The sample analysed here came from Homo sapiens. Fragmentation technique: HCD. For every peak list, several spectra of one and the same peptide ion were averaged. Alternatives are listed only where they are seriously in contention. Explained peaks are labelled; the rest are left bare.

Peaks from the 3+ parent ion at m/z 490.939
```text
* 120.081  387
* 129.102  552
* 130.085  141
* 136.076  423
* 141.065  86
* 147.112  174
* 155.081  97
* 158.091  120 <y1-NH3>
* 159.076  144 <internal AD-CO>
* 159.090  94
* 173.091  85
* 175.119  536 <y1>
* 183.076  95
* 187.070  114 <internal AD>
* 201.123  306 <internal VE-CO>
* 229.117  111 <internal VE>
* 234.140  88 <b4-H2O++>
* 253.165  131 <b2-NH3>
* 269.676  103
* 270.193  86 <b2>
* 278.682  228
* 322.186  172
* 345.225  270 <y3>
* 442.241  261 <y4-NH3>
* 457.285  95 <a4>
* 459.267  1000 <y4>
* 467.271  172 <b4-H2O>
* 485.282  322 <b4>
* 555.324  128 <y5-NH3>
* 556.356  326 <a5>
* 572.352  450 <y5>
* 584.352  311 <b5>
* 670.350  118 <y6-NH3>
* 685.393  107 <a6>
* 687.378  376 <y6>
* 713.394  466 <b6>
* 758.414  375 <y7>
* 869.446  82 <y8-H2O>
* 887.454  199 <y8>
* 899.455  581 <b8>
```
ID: LRQSVEADINGLR - secure
Bond coverage: 9 of 12